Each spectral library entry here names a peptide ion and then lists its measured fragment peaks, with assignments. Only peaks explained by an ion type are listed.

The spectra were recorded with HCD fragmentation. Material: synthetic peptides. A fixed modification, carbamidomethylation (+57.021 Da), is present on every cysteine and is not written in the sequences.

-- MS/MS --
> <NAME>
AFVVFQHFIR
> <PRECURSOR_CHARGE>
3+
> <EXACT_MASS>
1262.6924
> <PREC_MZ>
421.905
 Peak m/z rel. int.       Ion
 120.0808       699     Imm-F
 171.1490       335 int VV-CO
 175.1188        92        y1
 191.1176       999        a2
 199.1438       160    int VV
 219.1127       426        b2
 219.1493       241 int FV-CO
 247.1441       138    int FV
 276.1339        73    int FQ
 286.6689       182     y4 2+
 342.1845        49 y5-NH3 2+
 346.2124        56   int FVV
 350.6990        45     y5 2+
 424.2316       445     y6 2+
 435.2704       158        y3
 473.7652       592     y7 2+
 523.3001       527     y8 2+
 572.3297       293        y4
 596.8335        83     y9 2+
 700.3870       159        y5
 847.4573       252        y6
Posterior probability: 99%